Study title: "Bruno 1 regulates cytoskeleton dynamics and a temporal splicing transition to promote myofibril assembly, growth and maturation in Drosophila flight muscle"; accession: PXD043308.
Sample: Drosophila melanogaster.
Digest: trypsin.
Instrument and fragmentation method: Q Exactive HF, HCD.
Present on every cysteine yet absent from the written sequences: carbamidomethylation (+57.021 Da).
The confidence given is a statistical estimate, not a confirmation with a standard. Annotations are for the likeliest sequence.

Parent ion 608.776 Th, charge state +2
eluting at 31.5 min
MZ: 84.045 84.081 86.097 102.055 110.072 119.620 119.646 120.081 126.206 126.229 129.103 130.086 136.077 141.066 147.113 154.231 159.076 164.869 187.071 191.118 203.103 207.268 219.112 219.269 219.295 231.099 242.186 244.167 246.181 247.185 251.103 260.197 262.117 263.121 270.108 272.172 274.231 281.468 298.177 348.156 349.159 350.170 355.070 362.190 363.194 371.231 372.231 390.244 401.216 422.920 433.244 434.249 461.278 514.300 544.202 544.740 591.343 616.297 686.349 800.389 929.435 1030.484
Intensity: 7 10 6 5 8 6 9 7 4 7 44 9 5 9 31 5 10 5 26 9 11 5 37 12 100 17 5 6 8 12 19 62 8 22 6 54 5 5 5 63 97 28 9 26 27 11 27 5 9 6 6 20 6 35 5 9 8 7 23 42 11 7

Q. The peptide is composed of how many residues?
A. 11 amino acid residues.

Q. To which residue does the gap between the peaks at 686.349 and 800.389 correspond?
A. Difference 114.040, in line with asparagine (N) (residue mass 114.043).

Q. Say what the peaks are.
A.
* 272.172 = y2
* 401.216 = y3
* 514.300 = y4
* 686.349 = y6
* 800.389 = y7
* 929.435 = y8
* 1030.484 = y9
* 187.071 = b2
* 270.108 = b3-H2O
* 159.076 = a2
* 84.045 = imm(E-H2O)
* 86.097 = imm(L/I)
* 102.055 = imm(E)

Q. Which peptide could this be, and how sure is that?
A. GETENGDIEPR
P(correct): 99%
Alternatives: none